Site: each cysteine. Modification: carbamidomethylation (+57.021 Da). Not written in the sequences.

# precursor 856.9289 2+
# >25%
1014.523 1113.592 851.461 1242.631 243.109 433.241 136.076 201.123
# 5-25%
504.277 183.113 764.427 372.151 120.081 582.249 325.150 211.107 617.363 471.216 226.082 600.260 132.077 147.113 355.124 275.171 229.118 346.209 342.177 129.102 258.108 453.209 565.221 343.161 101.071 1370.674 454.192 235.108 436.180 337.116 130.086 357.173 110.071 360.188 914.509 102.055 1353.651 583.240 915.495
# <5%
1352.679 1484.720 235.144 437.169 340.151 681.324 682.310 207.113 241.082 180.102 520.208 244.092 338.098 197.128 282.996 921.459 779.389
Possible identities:
* EVNQEVYSFLASAGAK	0.99
Chemical formula: C76H117N19O26
Calculated monoisotopic mass: 1711.8417 Da
Matched intensity: 82%
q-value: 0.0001
Protein: Aconitate hydratase, mitochondrial (aco2, Q6PEI6)
Taxon: Danio rerio
Neutral mass: 1711.843 Da
Residues whose order the peaks leave open: E1-V2, G14-A15
Matched peaks: [(101.071, "imm. Q"), (102.055, "a1"), (120.081, "imm. F"), (129.102, "y1-H2O"), (130.086, "y1-NH3"), (136.076, "imm. Y"), (147.113, "y1"), (201.123, "a2"), (207.113, "int(SF-CO)"), (211.107, "b2-H2O"), (229.118, "b2"), (235.108, "int(SF)"), (243.109, "int(NQ)"), (258.108, "int(QE)"), (275.171, "y3"), (325.150, "b3-H2O"), (342.177, "int(VNQ)"), (343.161, "b3"), (346.209, "y4"), (372.151, "int(NQE)"), (433.241, "y5"), (453.209, "b4-H2O"), (454.192, "b4-NH3"), (471.216, "b4"), (504.277, "y6"), (582.249, "b5-H2O"), (583.240, "b5-NH3"), (600.260, "b5"), (617.363, "y7"), (681.324, "b6-H2O"), (682.310, "b6-NH3"), (764.427, "y8"), (851.461, "y9"), (1014.523, "y10"), (1113.592, "y11"), (1242.631, "y12"), (1352.679, "y13-H2O"), (1353.651, "y13-NH3"), (1370.674, "y13"), (1484.720, "y14")]

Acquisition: Derived from Danio rerio. Sample details: material: larval heads. Digestion was done with trypsin. Source instrument: Q Exactive. Fragment peaks have been charge-reduced to 1+ wherever their charge could be determined.